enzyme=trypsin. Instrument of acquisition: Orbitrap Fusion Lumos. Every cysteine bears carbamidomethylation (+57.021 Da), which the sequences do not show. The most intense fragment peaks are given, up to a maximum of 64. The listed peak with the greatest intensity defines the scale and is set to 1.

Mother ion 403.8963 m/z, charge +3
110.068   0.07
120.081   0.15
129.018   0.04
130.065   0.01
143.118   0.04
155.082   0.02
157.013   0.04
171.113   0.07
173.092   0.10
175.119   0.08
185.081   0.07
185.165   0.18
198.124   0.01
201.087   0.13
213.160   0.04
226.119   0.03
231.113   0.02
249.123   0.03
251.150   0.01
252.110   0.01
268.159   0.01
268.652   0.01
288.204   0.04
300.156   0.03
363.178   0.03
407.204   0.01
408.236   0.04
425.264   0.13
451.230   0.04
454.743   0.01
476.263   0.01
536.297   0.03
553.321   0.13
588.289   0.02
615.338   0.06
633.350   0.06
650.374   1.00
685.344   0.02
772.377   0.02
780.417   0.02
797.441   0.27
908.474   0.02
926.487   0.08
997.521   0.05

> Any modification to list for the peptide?
Modifications to report: none.

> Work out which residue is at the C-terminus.
Arginine (R)

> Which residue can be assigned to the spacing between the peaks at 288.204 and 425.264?
Subtraction gives 137.060, which matches the residue mass of histidine (H) (137.059).

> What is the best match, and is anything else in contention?
#1 LVMEAIQHLR [0.98]

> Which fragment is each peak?
y1 175.119 | y2 288.204 | y3 425.264 | y4 553.321 | y8 997.521 | b2 213.160 | y3-NH3 408.236 | y4-NH3 536.297 | y4-NH3^2 268.652 | a2 185.165

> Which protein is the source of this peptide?
H15 domain-containing protein (g.15220, A0A1B6H2M6, Cuerna arida), residues 17 to 26.

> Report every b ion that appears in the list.
b2.